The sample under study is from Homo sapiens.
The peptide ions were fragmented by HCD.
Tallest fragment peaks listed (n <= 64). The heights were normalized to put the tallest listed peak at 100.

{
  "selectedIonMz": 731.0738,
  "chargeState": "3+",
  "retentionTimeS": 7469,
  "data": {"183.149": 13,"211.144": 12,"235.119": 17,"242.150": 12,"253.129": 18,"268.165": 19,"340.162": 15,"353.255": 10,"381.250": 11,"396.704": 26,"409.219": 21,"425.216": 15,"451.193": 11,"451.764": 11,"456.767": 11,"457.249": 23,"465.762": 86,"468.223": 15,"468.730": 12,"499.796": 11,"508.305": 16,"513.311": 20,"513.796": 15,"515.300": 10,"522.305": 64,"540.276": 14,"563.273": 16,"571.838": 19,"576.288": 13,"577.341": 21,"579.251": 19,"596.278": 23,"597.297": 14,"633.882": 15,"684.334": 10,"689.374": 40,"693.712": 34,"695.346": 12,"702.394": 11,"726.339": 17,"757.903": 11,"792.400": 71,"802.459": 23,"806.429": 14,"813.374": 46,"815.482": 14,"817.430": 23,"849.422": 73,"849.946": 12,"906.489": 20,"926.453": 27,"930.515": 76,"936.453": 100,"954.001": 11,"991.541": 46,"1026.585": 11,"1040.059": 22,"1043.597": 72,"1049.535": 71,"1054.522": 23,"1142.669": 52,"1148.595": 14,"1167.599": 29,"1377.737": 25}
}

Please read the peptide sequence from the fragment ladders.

From precursor m/z 731.0738 and charge 3+, the neutral mass comes to 2190.200 Da.

Stepping through the y ions from the C-terminus, beginning from water plus a proton (19.018):
y2 253.129: +234.111 = tentatively A + Y, or F + S, or H + P, order unknown
y3 340.162: +87.033 = S
y4 468.223: +128.061 = Q
y5 596.278: +128.055 = Q
y6 695.346: +99.068 = V
y7 792.400: +97.054 = P
y8 849.422: +57.022 = G
y9 936.453: +87.031 = S
y10 1049.535: +113.082 = L/I
Subtract the last y ion from the whole peptide (MH+): 1141.67 = an open gap

Start at 1.007 (a proton) and follow the b series from the N-terminus:
b2 211.144: +210.137 = tentatively L/I + P, order unknown
b? 576.288: +365.144 = an open gap
b? 689.374: +113.086 = L/I
b? 802.459: +113.085 = L/I
b? 930.515: +128.056 = Q
b? 1043.597: +113.082 = L/I
b? 1142.669: +99.072 = V

Partial sequence: [210.137][365.144]LLQLVLSGPVQQS[234.111]. Any L could be I.

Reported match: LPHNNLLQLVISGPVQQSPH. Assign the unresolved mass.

LP weighs 210.137, for the gap of 210.137.
HNN weighs 365.145, for the gap of 365.144.
PH weighs 234.112, for the gap of 234.111.
Peptide mass: 2190.191 Da (calculated).

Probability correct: 99%
Fragment assignments:
- y2, 253.129
- y3, 340.162
- y4, 468.223
- y5, 596.278
- y6, 695.346
- y7, 792.400
- y7^2, 396.704
- y8, 849.422
- y8^2, 425.216
- y9, 936.453
- y9^2, 468.730
- y10, 1049.535
- b2, 211.144
- b5, 576.288
- b6, 689.374
- b7, 802.459
- b8, 930.515
- b8^2, 465.762
- b9, 1043.597
- b9^2, 522.305
- b10, 1142.669
- b10^2, 571.838
- y2-H2O, 235.119
- y4-NH3, 451.193
- y5-NH3, 579.251
- b8-NH3^2, 457.249
- a2, 183.149
- int LQ, 242.150
- int PVQQS, 540.276